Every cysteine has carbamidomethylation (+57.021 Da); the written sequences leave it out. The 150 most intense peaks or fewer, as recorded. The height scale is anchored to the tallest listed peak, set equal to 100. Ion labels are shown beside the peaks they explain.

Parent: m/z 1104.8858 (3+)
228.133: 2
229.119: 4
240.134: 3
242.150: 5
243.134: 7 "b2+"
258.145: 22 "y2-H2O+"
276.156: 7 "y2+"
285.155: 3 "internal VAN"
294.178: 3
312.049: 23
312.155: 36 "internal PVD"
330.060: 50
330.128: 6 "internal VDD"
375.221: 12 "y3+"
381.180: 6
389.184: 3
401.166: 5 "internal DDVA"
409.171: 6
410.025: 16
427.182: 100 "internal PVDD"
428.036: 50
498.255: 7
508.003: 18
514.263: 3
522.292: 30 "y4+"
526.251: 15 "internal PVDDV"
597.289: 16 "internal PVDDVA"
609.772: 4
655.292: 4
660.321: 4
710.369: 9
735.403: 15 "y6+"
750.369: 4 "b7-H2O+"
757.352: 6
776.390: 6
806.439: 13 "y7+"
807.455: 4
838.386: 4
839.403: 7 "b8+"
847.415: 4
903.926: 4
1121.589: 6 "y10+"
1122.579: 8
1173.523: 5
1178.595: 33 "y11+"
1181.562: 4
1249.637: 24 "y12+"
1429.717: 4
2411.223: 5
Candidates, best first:
- EIPVDDVALEQITHNNFQAGSEVANVFVEK	highly likely
Elemental formula: C146H226N38O50; Theoretical neutral mass: 3311.6310 Da; Share of listed intensity explained: 57%; Bond coverage: 10 of 29; Observed mass: 3311.636 Da

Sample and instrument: Runs appear to be phosphoproteomic analyses (HAMMOC phosphopeptide enrichment) of Klebsiella pneumoniae and a magA-related sample. Protease: trypsin.